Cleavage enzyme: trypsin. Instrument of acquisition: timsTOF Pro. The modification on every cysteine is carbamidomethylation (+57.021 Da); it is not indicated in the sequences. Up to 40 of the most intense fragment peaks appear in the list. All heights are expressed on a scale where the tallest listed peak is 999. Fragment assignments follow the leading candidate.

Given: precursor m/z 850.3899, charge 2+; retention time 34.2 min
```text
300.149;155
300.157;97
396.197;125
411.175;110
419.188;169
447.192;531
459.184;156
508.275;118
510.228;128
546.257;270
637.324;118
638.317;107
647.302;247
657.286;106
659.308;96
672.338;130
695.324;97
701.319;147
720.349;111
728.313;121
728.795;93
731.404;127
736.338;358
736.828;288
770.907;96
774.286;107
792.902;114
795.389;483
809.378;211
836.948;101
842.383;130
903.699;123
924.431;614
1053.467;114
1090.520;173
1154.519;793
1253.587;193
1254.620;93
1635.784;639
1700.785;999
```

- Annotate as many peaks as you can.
  - y4+, 508.275
- y5+, 637.324
- y7+, 795.389
- y8+, 924.431
- y9+, 1053.467
- y10+, 1154.519
- y11+, 1253.587
- y13++, 736.338
- b3+, 300.157
- b4+, 447.192
- b5+, 546.257
- b6+, 647.302
- y6-H2O+, 720.349
- y10-CH4SO+, 1090.520

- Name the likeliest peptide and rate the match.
    VEAM[+15.9949]VTEEGTEITM[+15.9949]K - 99%

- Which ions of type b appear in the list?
  b3, b4, b5 and b6.